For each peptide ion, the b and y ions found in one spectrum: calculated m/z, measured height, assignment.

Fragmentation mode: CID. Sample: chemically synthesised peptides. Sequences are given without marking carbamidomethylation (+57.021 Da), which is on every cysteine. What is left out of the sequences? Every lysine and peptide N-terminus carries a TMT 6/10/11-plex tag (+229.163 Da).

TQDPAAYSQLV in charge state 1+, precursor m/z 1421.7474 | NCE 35
459.28	5	b2+
574.30	100	b3+
671.36	2	b4+
742.39	17	b5+
813.43	32	b6+
848.45	13	y8+
976.49	47	b7+
1063.53	18	b8+
1091.54	1	y10+
1191.58	49	b9+
1304.67	78	b10+

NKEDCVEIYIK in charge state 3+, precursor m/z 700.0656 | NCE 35
344.21	3	b1+
376.28	22	y1+
415.76	7	b3++
447.78	1	y5++
473.27	94	b4++
489.36	27	y2+
553.29	18	b5++
577.33	1	y7++
602.82	26	b6++
634.84	2	y8++
652.42	48	y3+
667.34	100	b7++
723.89	52	b8++
765.51	26	y4+
805.42	35	b9++
861.96	6	b10++
877.99	6	y10++
894.55	17	y5+
945.54	3	b4+
993.62	3	y6+
1105.57	1	b5+
1153.65	22	y7+
1204.64	1	b6+
1268.68	2	y8+
1333.68	1	b7+

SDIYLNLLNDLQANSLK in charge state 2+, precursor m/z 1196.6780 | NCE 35
376.28	21	y1+
432.23	70	b2+
489.36	11	y2+
545.31	40	b3+
576.39	22	y3+
672.89	2	y10++
690.43	32	y4+
708.38	64	b4+
761.47	44	y5+
821.46	54	b5+
889.53	27	y6+
935.50	82	b6+
1002.61	100	y7+
1048.59	85	b7+
1117.64	39	y8+
1161.67	54	b8+
1231.68	67	y9+
1275.71	24	b9+
1344.77	65	y10+
1390.74	77	b10+
1457.85	33	y11+
1503.83	22	b11+
1571.90	50	y12+
1631.88	21	b12+
1684.98	25	y13+
1702.92	13	b13+
1816.96	10	b14+
1848.04	19	y14+
1904.00	4	b15+
1961.13	16	y15+

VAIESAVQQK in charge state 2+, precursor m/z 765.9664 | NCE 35
329.24	57	b1+
376.28	42	y1+
400.28	78	b2+
504.33	49	y2+
513.36	65	b3+
632.39	73	y3+
642.40	91	b4+
729.43	39	b5+
731.46	54	y4+
800.47	56	b6+
802.50	34	y5+
889.53	98	y6+
899.54	66	b7+
1018.57	92	y7+
1027.60	39	b8+
1131.66	51	y8+
1155.66	24	b9+
1202.69	100	y9+